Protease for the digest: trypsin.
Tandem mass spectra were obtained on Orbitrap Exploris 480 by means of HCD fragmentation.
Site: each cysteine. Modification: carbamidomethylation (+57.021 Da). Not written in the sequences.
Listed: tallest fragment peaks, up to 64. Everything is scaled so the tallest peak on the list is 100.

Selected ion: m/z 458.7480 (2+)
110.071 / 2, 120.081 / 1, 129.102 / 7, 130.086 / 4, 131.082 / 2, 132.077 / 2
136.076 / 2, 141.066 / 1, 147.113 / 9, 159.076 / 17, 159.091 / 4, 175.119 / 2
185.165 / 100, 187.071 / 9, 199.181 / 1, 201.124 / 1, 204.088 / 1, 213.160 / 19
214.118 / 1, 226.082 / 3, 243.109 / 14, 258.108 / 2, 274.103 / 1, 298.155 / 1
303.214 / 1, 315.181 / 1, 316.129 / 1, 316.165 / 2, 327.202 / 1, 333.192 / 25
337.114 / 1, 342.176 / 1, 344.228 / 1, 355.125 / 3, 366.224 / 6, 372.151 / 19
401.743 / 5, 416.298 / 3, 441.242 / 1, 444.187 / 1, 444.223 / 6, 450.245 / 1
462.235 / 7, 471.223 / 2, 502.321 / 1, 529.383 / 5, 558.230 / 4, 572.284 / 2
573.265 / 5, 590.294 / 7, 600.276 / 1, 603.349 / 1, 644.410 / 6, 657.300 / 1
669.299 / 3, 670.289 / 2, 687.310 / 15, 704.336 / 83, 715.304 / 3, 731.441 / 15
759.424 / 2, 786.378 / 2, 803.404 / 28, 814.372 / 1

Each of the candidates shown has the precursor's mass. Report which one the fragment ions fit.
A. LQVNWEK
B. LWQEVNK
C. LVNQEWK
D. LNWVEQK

C: LVNQEWK. Number of matched b and y ions: 3 for A, 2 for B, 8 for C and 2 for D.

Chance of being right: 0.99
Peak assignments: 129.10 = y1-H2O, 130.09 = y1-NH3, 147.11 = y1, 159.09 = imm W, 185.17 = a2, 213.16 = b2, 214.12 = int(VN), 243.11 = int(NQ), 258.11 = int(QE), 315.18 = y2-H2O, 316.13 = int(EW), 316.17 = y2-NH3, 327.20 = b3, 333.19 = y2, 342.18 = int(VNQ), 372.15 = int(NQE), 444.19 = int(QEW), 444.22 = y3-H2O, 462.24 = y3, 471.22 = int(VNQE), 558.23 = int(NQEW), 572.28 = y4-H2O, 573.27 = y4-NH3, 590.29 = y4, 687.31 = y5-NH3, 704.34 = y5, 786.38 = y6-NH3, 803.40 = y6